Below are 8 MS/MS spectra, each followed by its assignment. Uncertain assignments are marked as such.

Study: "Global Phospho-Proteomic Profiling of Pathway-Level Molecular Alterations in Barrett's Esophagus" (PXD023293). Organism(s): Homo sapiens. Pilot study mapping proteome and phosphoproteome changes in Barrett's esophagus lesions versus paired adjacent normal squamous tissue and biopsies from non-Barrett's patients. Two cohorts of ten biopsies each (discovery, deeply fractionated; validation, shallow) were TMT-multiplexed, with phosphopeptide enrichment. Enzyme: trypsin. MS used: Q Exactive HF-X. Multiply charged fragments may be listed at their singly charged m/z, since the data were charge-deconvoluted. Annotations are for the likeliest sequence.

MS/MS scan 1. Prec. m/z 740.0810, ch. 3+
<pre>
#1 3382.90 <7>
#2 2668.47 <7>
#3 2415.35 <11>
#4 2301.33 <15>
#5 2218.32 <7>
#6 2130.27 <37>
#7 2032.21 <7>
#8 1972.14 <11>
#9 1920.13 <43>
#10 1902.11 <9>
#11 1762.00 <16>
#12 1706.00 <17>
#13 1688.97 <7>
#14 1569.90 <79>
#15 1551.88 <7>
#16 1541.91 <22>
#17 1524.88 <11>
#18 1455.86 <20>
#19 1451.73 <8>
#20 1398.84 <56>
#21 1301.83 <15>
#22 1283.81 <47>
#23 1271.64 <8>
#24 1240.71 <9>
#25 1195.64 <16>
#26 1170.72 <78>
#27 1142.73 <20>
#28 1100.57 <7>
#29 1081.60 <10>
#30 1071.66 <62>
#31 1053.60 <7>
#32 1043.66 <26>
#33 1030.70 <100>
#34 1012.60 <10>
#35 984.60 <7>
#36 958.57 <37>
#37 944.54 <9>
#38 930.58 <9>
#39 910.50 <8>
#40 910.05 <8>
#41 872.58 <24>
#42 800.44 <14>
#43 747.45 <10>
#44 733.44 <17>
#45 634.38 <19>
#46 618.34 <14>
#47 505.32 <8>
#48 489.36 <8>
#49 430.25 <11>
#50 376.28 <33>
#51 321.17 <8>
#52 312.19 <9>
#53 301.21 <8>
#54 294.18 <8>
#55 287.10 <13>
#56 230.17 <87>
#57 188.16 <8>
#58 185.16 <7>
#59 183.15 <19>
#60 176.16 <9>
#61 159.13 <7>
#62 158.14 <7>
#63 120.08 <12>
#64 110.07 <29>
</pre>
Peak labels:
110.07: immonium H
120.08: immonium F
230.17: whole tag
376.28: y1
505.32: y2
634.38: b4
733.44: b5
747.45: y4
910.50: y5
944.54: b8
1053.60: a9
1081.60: b9
1195.64: b10
Matches:
- (+229.16)-GIFSVPGGHNLYLEEK(+229.16) [90%]
Molecular formula: C97[13C]8H162N22[15N]2O28
Calculated monoisotopic mass: 2217.2199 Da
Bond coverage: 9 of 15
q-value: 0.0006
Protein: Guanylate-binding protein 4 (GBP4, Q96PP9)
Precursor neutral mass: 2217.221 Da
Order taken from the database: G1-S4, P6-G8, L13-E14

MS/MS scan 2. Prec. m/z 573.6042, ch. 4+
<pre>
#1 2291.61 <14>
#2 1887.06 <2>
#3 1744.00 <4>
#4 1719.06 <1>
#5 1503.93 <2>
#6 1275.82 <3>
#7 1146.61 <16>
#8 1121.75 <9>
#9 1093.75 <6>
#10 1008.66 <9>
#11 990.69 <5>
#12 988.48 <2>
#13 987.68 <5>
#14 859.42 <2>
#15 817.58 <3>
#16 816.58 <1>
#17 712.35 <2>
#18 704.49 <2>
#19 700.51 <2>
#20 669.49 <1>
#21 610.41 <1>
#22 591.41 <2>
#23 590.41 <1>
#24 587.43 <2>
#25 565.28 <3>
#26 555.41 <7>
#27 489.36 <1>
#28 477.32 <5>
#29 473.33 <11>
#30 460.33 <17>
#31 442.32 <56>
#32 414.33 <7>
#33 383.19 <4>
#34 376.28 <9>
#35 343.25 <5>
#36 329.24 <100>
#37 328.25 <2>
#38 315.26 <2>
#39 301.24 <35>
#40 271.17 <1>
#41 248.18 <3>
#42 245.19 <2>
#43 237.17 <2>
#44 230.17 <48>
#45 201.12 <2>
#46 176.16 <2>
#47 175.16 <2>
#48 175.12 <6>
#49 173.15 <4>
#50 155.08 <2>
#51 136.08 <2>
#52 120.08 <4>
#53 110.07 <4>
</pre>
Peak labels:
230.17: whole tag
237.17: y2(2+)
376.28: y1
473.33: y2
587.43: b1
700.51: b2
1008.66: b6
1093.75: a7
1121.75: b7
1275.82: b9
1503.93: b11
Matches:
- (+229.16)-K(+229.16)LPPGGIPGIDLSDPK(+229.16) [45%]
- (+229.16)-K(+229.16)LPPGGLPGIDLSDPK(+229.16) [45%]
Leucine and isoleucine cannot be told apart here.
Precursor neutral mass: 2290.388 Da

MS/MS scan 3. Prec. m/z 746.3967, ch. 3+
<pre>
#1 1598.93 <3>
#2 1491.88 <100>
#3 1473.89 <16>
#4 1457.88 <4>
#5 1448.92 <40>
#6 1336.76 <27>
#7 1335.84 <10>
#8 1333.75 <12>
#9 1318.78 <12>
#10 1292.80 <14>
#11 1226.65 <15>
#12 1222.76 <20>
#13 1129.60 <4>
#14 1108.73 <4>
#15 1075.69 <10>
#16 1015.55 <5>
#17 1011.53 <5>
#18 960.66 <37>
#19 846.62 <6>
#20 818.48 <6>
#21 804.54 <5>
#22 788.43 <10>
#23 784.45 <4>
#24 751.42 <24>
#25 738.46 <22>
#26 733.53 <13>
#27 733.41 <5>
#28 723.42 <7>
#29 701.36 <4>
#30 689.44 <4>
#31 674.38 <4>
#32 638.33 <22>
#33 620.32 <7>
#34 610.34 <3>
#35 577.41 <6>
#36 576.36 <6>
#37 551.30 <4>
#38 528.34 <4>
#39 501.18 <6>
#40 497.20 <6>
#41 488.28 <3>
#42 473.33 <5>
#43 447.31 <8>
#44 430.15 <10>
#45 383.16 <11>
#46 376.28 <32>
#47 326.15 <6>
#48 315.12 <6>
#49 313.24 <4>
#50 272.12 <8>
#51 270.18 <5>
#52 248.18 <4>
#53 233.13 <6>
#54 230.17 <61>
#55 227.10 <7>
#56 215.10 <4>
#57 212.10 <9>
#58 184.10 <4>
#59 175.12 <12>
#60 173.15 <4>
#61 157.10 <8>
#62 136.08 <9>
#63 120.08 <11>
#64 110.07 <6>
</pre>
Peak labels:
120.08: immonium F
136.08: immonium Y
175.12: y1
230.17: whole tag
488.28: y4
551.30: b3
610.34: a4
620.32: b4-H2O
638.33: b4
674.38: y6
723.42: a5
733.41: b5-H2O
751.42: b5
788.43: y7
1011.53: b7
1015.55: y9
1129.60: y10
1226.65: y11
Matches:
- (+229.16)-FSSSLPYPNNLNSVLAER [99%]
Molecular formula: C97[13C]4H158N25[15N]O31
Calculated monoisotopic mass: 2236.1691 Da
Bond coverage: 10 of 17
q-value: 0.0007
Protein: Inhibitor of nuclear factor kappa-B kinase subunit beta (IKBKB, O14920)
Precursor neutral mass: 2236.168 Da
Order taken from the database: F1-S3, P6-Y7, N10-L11, S13-V14, L15-E17

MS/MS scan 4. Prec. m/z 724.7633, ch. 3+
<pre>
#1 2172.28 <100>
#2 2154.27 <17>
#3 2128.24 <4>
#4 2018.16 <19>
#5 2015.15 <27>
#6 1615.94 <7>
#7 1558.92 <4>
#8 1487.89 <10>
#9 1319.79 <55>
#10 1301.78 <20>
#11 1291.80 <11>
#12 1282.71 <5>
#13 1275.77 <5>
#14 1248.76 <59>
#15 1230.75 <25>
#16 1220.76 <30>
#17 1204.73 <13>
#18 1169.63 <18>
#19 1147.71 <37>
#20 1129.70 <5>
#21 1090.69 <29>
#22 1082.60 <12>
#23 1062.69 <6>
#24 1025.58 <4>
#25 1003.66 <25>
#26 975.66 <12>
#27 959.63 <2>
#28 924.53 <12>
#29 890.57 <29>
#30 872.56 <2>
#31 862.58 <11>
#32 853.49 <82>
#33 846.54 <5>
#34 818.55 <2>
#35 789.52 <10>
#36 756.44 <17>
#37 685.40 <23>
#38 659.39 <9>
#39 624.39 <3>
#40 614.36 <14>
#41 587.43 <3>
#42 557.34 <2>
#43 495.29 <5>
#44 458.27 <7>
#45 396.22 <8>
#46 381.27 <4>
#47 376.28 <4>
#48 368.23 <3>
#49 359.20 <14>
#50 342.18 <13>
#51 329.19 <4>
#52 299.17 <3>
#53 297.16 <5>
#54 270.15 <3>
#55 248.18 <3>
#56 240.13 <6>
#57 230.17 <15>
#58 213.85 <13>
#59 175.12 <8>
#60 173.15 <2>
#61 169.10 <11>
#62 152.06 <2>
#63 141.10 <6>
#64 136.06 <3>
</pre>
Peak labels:
141.10: AP-CO internal
169.10: AP internal
175.12: y1
230.17: whole tag
240.13: APA internal
270.15: TAP internal
297.16: PAAG internal
299.17: y6-NH3(2+)
342.18: y3-NH3
359.20: y3
396.22: PAAGV internal
458.27: y4
495.29: PAAGVV internal
557.34: y5
587.43: b1
614.36: y6
685.40: y7
756.44: y8
789.52: b3
853.49: y9
862.58: a4
872.56: b4-H2O
890.57: b4
924.53: y10
975.66: a5
1003.66: b5
1025.58: y11
1062.69: a6
1082.60: y12
1090.69: b6
1129.70: b7-H2O
1147.71: b7
1169.63: y13
1220.76: a8
1230.75: b8-H2O
1248.76: b8
1282.71: y14
1291.80: a9
1301.78: b9-H2O
1319.79: b9
1487.89: b11
1558.92: b12
1615.94: b13
2172.28: parent
Matches:
- (+229.16)-K(+229.16)TTTLSGTAPAAGVVPSR [99%]
Molecular formula: C89[13C]8H168N24[15N]2O29
Calculated monoisotopic mass: 2171.2680 Da
Bond coverage: 15 of 17
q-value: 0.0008
Protein: Microtubule-associated protein 4 (MAP4, P27816)
Precursor neutral mass: 2171.268 Da
Order taken from the database: P16-S17

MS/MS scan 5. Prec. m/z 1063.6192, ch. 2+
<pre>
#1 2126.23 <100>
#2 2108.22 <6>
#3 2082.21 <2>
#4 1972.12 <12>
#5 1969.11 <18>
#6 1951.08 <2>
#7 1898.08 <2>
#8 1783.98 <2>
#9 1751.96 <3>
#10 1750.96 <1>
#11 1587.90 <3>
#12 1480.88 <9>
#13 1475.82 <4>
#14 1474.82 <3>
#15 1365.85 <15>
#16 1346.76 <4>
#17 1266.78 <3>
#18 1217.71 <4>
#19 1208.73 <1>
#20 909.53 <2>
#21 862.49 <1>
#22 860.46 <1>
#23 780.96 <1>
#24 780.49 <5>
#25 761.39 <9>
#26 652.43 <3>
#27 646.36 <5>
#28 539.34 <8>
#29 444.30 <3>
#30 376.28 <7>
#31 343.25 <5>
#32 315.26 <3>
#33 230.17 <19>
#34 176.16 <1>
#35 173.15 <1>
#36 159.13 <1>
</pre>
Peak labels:
230.17: whole tag
315.26: a1
343.25: b1
376.28: y1
444.30: b2
539.34: y2
646.36: b4
652.43: y3
761.39: b5
780.49: y4
860.46: b6
909.53: y5
1217.71: b7
1266.78: y6
1346.76: b8
1365.85: y7
1474.82: b9
1475.82: b9 M+1
1480.88: y8
1587.90: b10
1750.96: b11
1783.98: y11
2126.23: parent
Matches:
- (+229.16)-LTSDDVK(+229.16)EQIYK(+229.16) [99%]
Molecular formula: C87[13C]12H163N18[15N]3O29
Calculated monoisotopic mass: 2125.2239 Da
Bond coverage: 10 of 11
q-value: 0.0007
Protein: Small ribosomal subunit protein uS15 (RPS13, P62277)
Precursor neutral mass: 2125.224 Da
Order taken from the database: S3-D4

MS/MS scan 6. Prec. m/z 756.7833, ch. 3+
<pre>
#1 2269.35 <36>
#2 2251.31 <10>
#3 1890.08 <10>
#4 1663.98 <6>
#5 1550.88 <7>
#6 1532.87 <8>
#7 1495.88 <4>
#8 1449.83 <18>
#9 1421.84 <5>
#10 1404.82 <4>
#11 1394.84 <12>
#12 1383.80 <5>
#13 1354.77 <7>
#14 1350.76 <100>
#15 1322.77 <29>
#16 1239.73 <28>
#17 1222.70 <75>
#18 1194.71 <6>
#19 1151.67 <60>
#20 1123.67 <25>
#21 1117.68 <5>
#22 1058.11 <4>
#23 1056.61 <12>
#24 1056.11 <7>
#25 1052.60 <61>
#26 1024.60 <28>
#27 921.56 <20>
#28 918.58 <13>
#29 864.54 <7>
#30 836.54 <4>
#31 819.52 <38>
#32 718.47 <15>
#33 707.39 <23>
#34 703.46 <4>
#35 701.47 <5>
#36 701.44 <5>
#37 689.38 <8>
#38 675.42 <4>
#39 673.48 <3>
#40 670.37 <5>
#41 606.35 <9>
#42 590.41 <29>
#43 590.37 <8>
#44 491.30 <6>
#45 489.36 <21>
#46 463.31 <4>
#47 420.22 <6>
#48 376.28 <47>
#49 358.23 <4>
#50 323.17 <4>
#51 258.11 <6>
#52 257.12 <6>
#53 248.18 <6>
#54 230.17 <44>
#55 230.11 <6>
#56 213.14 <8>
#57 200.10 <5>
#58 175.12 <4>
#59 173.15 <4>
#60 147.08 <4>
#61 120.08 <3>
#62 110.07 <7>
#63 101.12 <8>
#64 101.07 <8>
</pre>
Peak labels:
101.07: immonium Q
200.10: AQ internal
230.11: TQ internal
230.17: whole tag
376.28: y1
489.36: y2
590.41: y3
673.48: a2
701.44: y4-NH3
701.47: b2
718.47: y4
819.52: y5
836.54: a3
864.54: b3
918.58: y6
921.56: b4
1024.60: a5
1052.60: b5
1117.68: y8
1123.67: a6
1151.67: b6
1194.71: a7
1222.70: b7
1322.77: a8
1350.76: b8
1404.82: y11
1421.84: a9
1449.83: b9
1532.87: b10-H2O
1550.88: b10
Matches:
- (+229.16)-NK(+229.16)YGMVAQVTQTLK(+229.16) [99%]
Molecular formula: C93[13C]12H177N22[15N]3O27S
Calculated monoisotopic mass: 2267.3280 Da
Bond coverage: 12 of 13
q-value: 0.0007
Protein: Apolipoprotein B-100 (APOB, P04114)
Precursor neutral mass: 2267.328 Da
Order taken from the database: N1-K2

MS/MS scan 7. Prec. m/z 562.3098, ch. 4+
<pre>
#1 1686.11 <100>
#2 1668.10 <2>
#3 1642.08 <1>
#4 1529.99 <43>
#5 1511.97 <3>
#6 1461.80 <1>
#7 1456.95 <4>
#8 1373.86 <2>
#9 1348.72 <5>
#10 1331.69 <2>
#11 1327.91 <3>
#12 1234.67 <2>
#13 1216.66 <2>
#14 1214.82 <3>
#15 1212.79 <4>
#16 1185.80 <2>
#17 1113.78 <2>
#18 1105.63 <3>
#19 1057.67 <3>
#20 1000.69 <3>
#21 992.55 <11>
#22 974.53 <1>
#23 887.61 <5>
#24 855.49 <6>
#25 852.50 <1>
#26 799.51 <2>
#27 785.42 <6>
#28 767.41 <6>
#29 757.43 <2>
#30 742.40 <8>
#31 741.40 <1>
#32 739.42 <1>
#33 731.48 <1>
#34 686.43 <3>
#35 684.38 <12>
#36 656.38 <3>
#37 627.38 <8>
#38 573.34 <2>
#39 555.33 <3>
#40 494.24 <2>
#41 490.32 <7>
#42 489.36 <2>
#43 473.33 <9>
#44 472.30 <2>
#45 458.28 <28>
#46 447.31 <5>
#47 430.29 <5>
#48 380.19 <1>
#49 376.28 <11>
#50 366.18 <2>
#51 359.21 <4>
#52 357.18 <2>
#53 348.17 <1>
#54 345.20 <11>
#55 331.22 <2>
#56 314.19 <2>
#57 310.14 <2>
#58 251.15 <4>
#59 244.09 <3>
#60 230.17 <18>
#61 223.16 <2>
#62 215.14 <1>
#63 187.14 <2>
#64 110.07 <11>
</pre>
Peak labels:
110.07: immonium H
230.17: whole tag
314.19: y3(2+)
345.20: b1
357.18: LNE internal
366.18: HLD internal
376.28: y1
380.19: ELH internal
430.29: a2
458.28: b2
490.32: y2
494.24: NELH internal
555.33: b3
627.38: y3
656.38: a4
684.38: b4
742.40: y4
757.43: a5
767.41: b5-H2O
785.42: b5
855.49: y5
974.53: y6-H2O
992.55: y6
1105.63: y7
1216.66: y8-H2O
1234.67: y8
1331.69: y9-NH3
1348.72: y9
1461.80: y10
Matches:
- (+229.16)-DLPETLNELHLDHNK(+229.16) [99%]
Molecular formula: C93[13C]8H162N24[15N]2O31
Calculated monoisotopic mass: 2245.2108 Da
Bond coverage: 14 of 14
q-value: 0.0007
Protein: Biglycan (BGN, P21810)
Precursor neutral mass: 2245.210 Da
Order taken from the database: none

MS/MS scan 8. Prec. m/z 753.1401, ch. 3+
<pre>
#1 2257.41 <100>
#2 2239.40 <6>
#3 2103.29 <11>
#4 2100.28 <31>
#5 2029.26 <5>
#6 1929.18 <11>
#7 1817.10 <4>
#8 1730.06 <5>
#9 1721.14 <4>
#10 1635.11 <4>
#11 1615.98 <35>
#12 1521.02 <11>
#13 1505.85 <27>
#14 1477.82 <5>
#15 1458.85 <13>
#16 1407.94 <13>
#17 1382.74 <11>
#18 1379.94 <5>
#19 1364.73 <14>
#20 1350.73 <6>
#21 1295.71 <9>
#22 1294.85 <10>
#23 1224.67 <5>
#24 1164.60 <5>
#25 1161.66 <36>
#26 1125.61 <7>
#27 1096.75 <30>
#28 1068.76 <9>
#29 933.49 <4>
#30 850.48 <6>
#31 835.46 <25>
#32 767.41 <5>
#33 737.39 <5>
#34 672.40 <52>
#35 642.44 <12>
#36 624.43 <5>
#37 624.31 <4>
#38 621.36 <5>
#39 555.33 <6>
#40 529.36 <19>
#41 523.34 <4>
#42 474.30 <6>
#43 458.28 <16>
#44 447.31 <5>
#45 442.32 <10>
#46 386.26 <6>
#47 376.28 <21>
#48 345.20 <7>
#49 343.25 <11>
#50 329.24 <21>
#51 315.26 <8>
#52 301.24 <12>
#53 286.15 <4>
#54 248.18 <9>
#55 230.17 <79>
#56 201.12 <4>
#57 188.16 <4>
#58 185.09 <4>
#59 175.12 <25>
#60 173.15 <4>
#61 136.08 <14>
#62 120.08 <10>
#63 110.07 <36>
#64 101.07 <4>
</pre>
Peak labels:
101.07: immonium Q
136.08: immonium Y
175.12: y1
230.17: whole tag
286.15: y2-NH3
301.24: a1
329.24: b1
442.32: b2
529.36: b3
624.31: y5
624.43: b4-H2O
642.44: b4
737.39: y6
850.48: y7
1068.76: a6
1096.75: b6
1161.66: y10
1294.85: b8
1379.94: a9
1407.94: b9
1521.02: b10
1615.98: y12
1721.14: b12
1929.18: y15
2257.41: parent
Matches:
- (+229.16)-VLSLPK(+229.16)PTIILSAYQR [99%]
Molecular formula: C100[13C]8H183N23[15N]2O26
Calculated monoisotopic mass: 2256.3975 Da
Bond coverage: 11 of 15
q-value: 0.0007
Protein: Nuclear pore complex protein Nup88 (NUP88, Q99567)
Precursor neutral mass: 2256.398 Da
Order taken from the database: P5-K6, P7-T8, A13-Q15